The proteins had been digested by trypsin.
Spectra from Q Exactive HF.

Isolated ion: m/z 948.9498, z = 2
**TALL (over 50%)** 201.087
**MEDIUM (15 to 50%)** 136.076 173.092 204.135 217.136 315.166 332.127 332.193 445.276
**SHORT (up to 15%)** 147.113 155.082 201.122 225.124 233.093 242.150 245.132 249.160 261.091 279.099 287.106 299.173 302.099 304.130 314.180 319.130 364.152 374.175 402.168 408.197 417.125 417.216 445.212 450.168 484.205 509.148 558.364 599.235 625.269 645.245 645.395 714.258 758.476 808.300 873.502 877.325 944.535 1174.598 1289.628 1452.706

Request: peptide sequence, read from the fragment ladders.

The precursor at m/z 948.9498, charge 2+, has a neutral mass of 1895.885 Da.

Take water plus a proton (19.018) as the start and read the y series from the C-terminus:
y1 147.113: +128.095 = K
y2 204.135: +57.022 = G
y3 332.193: +128.058 = Q
y4 445.276: +113.083 = L/I
y5 558.364: +113.088 = L/I
y6 645.395: +87.031 = S
y7 758.476: +113.081 = L/I
y8 873.502: +115.026 = D
y9 944.535: +71.033 = A
y11 1174.598: +230.063 = possibly D + D
y12 1289.628: +115.030 = D
How far from the last y ion to MH+? 607.26 = an unread stretch

b series (read from the N-terminus; start 1.007, a proton):
b2 201.087: +200.080 = possibly A + E (order not shown)
b3 332.127: +131.040 = M
b4 445.212: +113.085 = L/I

Given the precursor mass, the b ion at 445.212 and the y ion at 1289.628 break bonds that are 163.06 apart: Y

Reading, N- to C-terminus: [200.080]MLYD[230.063]ADLSLLQGK (unresolved stretches are given as masses). L stands for leucine or isoleucine, which have the same mass.

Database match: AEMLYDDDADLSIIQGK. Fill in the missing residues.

AE weighs 200.080, for the gap of 200.080.
DD weighs 230.054, for the gap of 230.063.
Total: 1895.882 Da calculated, 1895.885 Da from the precursor.

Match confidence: 0.99
Assignments:
| m/z | ion |
|---|---|
| 136.076 | Y immonium |
| 147.113 | y1 |
| 173.092 | a2 |
| 201.087 | b2 |
| 201.122 | int LS |
| 204.135 | y2 |
| 217.136 | int ML-CO |
| 233.093 | int EM-CO |
| 242.150 | int IQ |
| 245.132 | int ML |
| 261.091 | int EM |
| 279.099 | int YD |
| 299.173 | int IQG |
| 302.099 | int DDA |
| 304.130 | a3 |
| 314.180 | y3-H2O |
| 315.166 | y3-NH3 |
| 332.127 | b3 |
| 332.193 | y3 |
| 374.175 | int EML |
| 408.197 | int MLY |
| 417.125 | int DDDA |
| 417.216 | a4 |
| 445.212 | b4 |
| 445.276 | y4 |
| 509.148 | int YDDD |
| 558.364 | y5 |
| 645.395 | y6 |
| 758.476 | y7 |
| 873.502 | y8 |
| 944.535 | y9 |
| 1174.598 | y11 |
| 1289.628 | y12 |